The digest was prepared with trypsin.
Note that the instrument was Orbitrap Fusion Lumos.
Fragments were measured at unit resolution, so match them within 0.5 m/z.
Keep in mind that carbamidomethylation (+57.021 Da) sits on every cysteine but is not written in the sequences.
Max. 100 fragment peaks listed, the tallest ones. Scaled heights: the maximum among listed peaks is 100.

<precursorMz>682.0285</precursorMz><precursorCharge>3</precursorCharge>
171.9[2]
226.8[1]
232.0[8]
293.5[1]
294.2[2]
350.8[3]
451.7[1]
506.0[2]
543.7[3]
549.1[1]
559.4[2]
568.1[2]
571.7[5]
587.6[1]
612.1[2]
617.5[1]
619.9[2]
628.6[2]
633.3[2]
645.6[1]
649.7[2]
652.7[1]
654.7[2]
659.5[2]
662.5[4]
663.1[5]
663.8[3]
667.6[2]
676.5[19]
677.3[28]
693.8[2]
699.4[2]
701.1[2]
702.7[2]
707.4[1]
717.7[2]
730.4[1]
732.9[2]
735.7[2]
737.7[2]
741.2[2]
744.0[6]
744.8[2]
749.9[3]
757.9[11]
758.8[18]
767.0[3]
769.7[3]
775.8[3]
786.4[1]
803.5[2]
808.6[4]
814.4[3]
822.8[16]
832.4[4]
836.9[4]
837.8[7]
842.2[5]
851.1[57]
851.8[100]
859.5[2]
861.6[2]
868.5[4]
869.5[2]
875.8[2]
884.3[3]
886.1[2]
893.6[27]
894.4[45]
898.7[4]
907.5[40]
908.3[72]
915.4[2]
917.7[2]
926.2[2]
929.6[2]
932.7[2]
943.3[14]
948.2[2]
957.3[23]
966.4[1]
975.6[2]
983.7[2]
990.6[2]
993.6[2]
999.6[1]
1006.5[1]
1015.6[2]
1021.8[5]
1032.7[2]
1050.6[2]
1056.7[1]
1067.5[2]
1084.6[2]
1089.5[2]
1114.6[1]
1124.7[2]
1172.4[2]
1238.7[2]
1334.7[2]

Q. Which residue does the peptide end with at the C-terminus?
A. Residue: leucine or isoleucine (L/I).

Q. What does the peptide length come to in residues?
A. 18 residues in total.

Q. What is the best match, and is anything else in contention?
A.
1) LRRESPESEGPIYEGLVI (confident)

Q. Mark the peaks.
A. {"b11++": 619.9, "b13++": 757.9, "b14++": 822.8, "b15++": 851.1, "b7": 868.5, "b7 isotope": 869.5, "b16++": 907.5, "b17++ or y17-H2O++": 957.3, "b9": 1084.6}

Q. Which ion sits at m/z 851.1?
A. The m/z 851.1 peak is b15++, meaning the first 15 residues (LRRESPESEGPIYEG), charge 2+.

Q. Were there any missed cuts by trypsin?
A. Number missed: 2, directly after R2 and R3.

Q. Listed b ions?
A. b7, b9, b11, b13, b14, b15 and b16.